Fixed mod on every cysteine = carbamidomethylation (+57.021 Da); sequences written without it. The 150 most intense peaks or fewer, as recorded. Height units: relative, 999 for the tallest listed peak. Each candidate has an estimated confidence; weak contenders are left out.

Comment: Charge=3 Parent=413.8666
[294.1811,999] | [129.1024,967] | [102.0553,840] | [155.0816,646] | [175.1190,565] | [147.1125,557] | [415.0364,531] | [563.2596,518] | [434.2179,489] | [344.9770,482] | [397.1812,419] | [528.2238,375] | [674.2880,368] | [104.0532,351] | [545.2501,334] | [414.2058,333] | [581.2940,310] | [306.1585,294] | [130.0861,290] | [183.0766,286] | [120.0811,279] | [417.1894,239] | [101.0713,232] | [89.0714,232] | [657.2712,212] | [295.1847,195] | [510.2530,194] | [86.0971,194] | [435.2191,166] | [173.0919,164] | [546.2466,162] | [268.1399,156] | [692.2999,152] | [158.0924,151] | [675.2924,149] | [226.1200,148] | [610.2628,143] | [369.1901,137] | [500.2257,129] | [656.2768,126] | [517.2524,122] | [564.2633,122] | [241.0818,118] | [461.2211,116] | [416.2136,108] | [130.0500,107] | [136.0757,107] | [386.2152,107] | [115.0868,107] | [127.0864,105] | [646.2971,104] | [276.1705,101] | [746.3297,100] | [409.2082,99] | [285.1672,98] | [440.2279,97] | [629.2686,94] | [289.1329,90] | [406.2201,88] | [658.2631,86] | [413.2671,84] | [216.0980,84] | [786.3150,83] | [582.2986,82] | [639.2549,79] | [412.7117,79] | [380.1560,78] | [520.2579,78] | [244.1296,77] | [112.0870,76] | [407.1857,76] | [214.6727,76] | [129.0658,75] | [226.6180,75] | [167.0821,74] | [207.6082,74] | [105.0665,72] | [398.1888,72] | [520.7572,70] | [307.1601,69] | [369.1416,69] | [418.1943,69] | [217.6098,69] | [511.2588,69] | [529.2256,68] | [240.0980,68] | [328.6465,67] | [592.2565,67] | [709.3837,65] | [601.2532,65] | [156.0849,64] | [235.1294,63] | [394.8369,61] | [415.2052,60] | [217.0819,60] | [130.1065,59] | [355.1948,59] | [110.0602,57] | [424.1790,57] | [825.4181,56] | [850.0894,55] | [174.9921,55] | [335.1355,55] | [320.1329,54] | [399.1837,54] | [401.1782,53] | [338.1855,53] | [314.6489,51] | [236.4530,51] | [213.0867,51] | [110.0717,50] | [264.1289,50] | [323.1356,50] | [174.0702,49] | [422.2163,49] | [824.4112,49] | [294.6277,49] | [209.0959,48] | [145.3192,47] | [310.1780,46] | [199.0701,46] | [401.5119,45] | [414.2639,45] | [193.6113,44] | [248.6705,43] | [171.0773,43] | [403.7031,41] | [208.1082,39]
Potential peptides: {"EATNDKATDFK": "firm"}
Mods: none
Chemical formula: C52H82N14O21
Mass error: +0.1 ppm
Observed mass: 1238.578 Da
Residues whose order the peaks leave open: E1-A2, T3-N4
Annotation: a1 102.0553, imm. F 120.0811, y1-H2O 129.1024, y1-NH3 130.0861, y1-H2O iso1 130.1065, y1 147.1125, a2 173.0919, b2-H2O 183.0766, y2-H2O 276.1705, y2 294.1811, y2 iso1 295.1847, y6++ 355.1948, y7-H2O++ 403.7031, b8-H2O++ 407.1857, y3 409.2082, internal-DKAT 416.2136, y8-NH3++ 461.2211, y4 510.2530, y4 iso1 511.2588, y9++ 520.2579, y9++ iso1 520.7572, y5 581.2940, y5 iso1 582.2986, y6 709.3837, y7 824.4112
Apparently also in the isolation window: QREMEEQMR, charge 3, m/z 412.85; its peaks: y1 175.1190, b2 285.1672, y2 306.1585, b3 414.2058, y3 434.2179, b4 545.2501, y4 563.2596, b5 674.2880, y5 692.2999

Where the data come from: enzyme=trypsin. MS instrument: Q Exactive HF | fragmentation: HCD.